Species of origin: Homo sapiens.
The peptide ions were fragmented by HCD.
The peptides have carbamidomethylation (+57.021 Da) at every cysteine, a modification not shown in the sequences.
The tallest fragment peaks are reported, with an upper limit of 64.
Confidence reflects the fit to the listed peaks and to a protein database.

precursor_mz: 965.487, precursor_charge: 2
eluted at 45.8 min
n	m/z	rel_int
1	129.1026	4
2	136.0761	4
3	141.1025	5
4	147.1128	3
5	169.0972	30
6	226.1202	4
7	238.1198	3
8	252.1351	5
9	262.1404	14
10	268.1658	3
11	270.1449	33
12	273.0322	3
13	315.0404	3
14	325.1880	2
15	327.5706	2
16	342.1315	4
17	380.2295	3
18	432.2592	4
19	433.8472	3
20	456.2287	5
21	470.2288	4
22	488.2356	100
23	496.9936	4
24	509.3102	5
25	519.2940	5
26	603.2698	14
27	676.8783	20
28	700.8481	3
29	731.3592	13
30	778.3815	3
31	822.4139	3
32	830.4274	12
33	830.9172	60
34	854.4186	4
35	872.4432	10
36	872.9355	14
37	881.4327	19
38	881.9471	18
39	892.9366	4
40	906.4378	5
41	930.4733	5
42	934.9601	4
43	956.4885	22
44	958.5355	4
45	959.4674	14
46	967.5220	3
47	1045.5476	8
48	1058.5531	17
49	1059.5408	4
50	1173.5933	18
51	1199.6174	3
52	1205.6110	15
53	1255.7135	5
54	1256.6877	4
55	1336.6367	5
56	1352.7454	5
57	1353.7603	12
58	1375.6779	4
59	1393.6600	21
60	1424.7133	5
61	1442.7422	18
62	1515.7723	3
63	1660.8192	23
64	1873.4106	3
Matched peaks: y1 = 147.1128 | y2 = 262.1404 | y4 = 488.2356 | y5 = 603.2698 | y6 = 731.3592 | y7 = 830.4274 | y8 = 959.4674 | y9 = 1058.5531 | y10 = 1205.6110 | y11 = 1336.6367 | y12 = 1393.6600 | y15 = 1660.8192 | y15^2 = 830.9172 | y16^2 = 881.4327 | b2 = 169.0972 | b3 = 270.1449 | b9 = 872.4432 | b12 = 1199.6174 | b14 = 1442.7422 | y1-H2O = 129.1026 | y4-H2O = 470.2288 | y12-H2O = 1375.6779 | y15-NH3^2 = 822.4139 | y16-NH3^2 = 872.9355 | b3-H2O = 252.1351 | b6-H2O = 519.2940 | b9-H2O = 854.4186 | b14-H2O = 1424.7133 | a2 = 141.1025 | precursor-H2O^2 = 956.4885 | int. PGL = 268.1658 | int. PGLG = 325.1880 | int. DPE = 342.1315 | int. PGLGM = 456.2287
Leading candidate: PATPGLGMFVEVKDPEDK
Match confidence: firm
Competing matches: -
Modifications: none
Molecular formula: C86H136N20O28S
Theoretical neutral mass: 1928.9554 Da
Explained intensity: 75%
Backbone bonds with an ion: 13 of 17
Observed mass: 1928.959 Da
Residues the ladder does not order: P1-A2, P4-L6, P15-E16